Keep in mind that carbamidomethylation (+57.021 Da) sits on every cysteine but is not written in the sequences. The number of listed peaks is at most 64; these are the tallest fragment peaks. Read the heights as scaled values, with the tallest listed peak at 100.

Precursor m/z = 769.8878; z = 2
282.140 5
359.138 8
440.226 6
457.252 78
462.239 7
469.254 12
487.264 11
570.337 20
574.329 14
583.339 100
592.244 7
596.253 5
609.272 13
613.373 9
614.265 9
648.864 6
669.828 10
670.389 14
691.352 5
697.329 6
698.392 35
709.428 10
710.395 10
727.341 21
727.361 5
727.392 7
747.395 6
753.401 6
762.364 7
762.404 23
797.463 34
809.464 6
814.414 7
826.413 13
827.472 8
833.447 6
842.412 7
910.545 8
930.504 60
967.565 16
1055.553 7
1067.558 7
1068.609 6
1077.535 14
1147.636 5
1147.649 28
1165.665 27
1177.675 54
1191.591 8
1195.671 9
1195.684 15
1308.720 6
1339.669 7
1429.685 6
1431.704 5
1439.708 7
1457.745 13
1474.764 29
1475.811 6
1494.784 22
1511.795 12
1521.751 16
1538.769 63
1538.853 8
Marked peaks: 462.24 -> b4; 592.24 -> b5-NH3; 609.27 -> b5; 613.37 -> y5; 669.83 -> y11²⁺; 670.39 -> y6; 833.45 -> y7; 930.50 -> y8; 1077.54 -> y9; 1191.59 -> y10; 1439.71 -> y12; 1538.77 -> precursor
Rank 1: VTFNM(ox)PYGPEVIR
Confidence in the match: 0.99
Chemical formula: C70H107N17O20S
Bonds covered: 8 of 12
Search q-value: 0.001
Source protein: Phage protein (A0A6M4B7D8)
Position in protein: 8-20

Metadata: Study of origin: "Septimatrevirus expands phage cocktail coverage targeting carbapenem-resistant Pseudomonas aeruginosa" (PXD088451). Digestion was done with trypsin. The instrument in this experiment was timsTOF HT.